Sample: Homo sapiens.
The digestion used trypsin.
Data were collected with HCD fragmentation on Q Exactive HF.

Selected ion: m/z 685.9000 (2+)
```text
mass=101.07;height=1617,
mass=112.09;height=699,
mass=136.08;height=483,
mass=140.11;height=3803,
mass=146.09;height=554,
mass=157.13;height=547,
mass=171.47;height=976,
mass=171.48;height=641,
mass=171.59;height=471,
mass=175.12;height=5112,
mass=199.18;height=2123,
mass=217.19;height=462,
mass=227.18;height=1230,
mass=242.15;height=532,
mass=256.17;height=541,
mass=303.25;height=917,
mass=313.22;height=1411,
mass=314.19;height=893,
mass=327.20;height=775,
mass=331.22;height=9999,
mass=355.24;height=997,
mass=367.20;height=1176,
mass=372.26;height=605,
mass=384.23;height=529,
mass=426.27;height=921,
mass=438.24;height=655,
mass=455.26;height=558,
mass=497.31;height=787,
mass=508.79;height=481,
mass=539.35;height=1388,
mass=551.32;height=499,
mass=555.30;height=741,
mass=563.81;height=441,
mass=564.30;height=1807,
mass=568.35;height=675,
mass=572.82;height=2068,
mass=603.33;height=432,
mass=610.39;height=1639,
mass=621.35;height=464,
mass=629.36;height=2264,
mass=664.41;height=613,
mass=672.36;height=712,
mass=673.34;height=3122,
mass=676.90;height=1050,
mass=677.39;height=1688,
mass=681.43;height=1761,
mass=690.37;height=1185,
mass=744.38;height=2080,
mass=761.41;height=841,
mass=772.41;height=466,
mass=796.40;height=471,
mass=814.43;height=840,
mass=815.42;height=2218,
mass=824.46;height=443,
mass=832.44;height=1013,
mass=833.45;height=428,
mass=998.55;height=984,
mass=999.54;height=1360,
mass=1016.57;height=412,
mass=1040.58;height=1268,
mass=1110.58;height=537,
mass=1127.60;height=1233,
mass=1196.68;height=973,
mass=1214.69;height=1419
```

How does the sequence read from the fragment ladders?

Precursor record: m/z 685.9000 | charge 2+ | neutral mass 1369.785 Da.

y-ion series, C-terminus onward, starting at 19.018 (water plus a proton):
y1 175.12: +156.10 = R
y2 331.22: +156.10 = R
y(n) 690.37: +359.15 = an unread stretch
y(n) 761.41: +71.04 = A
y(n) 832.44: +71.03 = A
y(n) 1016.57: +184.13 = possibly A + L/I (order not shown)
Step from the last y ion to MH+: 354.22 = an unread stretch

b series read N-terminus first; origin at a proton (1.007):
b2 227.18: +226.17 = perhaps L/I + L/I
b3 355.24: +128.06 = Q
b(n) 539.35: +184.11 = possibly A + L/I (order not shown)
b(n) 610.39: +71.04 = A
b(n) 681.43: +71.04 = A
b(n) 1040.58: +359.15 = an unread stretch
b(n) 1196.68: +156.10 = R
Interval from the last b ion to the full peptide (MH+ less H2O): 156.10 = R

Combined: <226.17>Q<184.11>AA<359.15>RR. These steps give only the mass of each gap.

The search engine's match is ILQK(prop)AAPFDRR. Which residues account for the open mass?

IL accounts for the 226.17 gap (calc. 226.168).
K(prop) accounts for the 184.11 gap (calc. 184.121).
PFD accounts for the 359.15 gap (calc. 359.148).
Calculated mass 1369.783 Da; observed 1369.785 Da.

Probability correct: 90%
Ions assigned: y1 at 175.12, y2 at 331.22, y5 at 690.37, y6 at 761.41, y7 at 832.44, y8 at 1016.57, y8²⁺ at 508.79, y9²⁺ at 572.82, y10²⁺ at 629.36, b2 at 227.18, b3 at 355.24, b4 at 539.35, b5 at 610.39, b6 at 681.43, b9 at 1040.58, b10 at 1196.68, y2-NH3 at 314.19, y5-H2O at 672.36, y5-NH3 at 673.34, y6-NH3 at 744.38, y7-H2O at 814.43, y7-NH3 at 815.42, y8-H2O at 998.55, y8-NH3 at 999.54, y9-NH3 at 1127.60, y9-H2O²⁺ at 563.81, y9-NH3²⁺ at 564.30, b6-NH3 at 664.41, a2 at 199.18, precursor-H2O²⁺ at 676.90, precursor-NH3²⁺ at 677.39, internal LQ at 242.15, internal K(prop)A at 256.17, internal K(prop)AA at 327.20, internal QK(prop)A at 384.23, internal LQK(prop) at 426.27, internal QK(prop)AA at 455.26, internal LQK(prop)A at 497.31, Imm-Q at 101.07, Imm-R-NH3 at 112.09